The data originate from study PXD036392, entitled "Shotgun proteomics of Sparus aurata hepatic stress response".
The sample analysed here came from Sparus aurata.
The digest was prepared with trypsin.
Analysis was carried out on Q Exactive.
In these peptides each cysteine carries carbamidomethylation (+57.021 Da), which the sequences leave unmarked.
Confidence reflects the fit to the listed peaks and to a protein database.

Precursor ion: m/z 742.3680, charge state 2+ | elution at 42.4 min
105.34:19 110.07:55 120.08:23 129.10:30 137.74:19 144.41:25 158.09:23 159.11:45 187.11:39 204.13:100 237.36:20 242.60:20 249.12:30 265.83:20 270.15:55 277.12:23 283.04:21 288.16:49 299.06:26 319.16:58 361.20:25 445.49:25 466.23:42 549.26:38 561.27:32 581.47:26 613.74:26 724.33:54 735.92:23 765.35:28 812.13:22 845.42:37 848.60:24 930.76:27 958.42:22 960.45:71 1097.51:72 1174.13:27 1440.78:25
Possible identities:
1) SVTVHDQGVAEWR	99%
PTMs: none
Molecular formula: C64H98N20O21
Theoretical neutral mass: 1482.7215 Da
Error: -0.1 ppm
Explained intensity: 40%
Backbone bonds with an ion: 7 of 12
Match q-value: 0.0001
From protein: E1 ubiquitin-activating enzyme (uba1, A0A671UQN0)
Location: 131-143
Organism: Sparus aurata
Neutral mass: 1482.721 Da
Interpreted peaks:
105.34 19 unassigned
110.07 55 H immonium
120.08 23 unassigned
129.10 30 unassigned
137.74 19 unassigned
144.41 25 unassigned
158.09 23 y1-NH3
159.11 45 a2
187.11 39 b2
204.13 100 unassigned
237.36 20 unassigned
242.60 20 unassigned
249.12 30 unassigned
265.83 20 unassigned
270.15 55 b3-H2O
277.12 23 unassigned
283.04 21 unassigned
288.16 49 b3
299.06 26 unassigned
319.16 58 unassigned
361.20 25 y2
445.49 25 unassigned
466.23 42 unassigned
549.26 38 y9^2+
561.27 32 y4
581.47 26 unassigned
613.74 26 unassigned
724.33 54 unassigned
735.92 23 unassigned
765.35 28 unassigned
812.13 22 unassigned
845.42 37 y7
848.60 24 unassigned
930.76 27 unassigned
958.42 22 unassigned
960.45 71 y8
1097.51 72 y9
1174.13 27 unassigned
1440.78 25 unassigned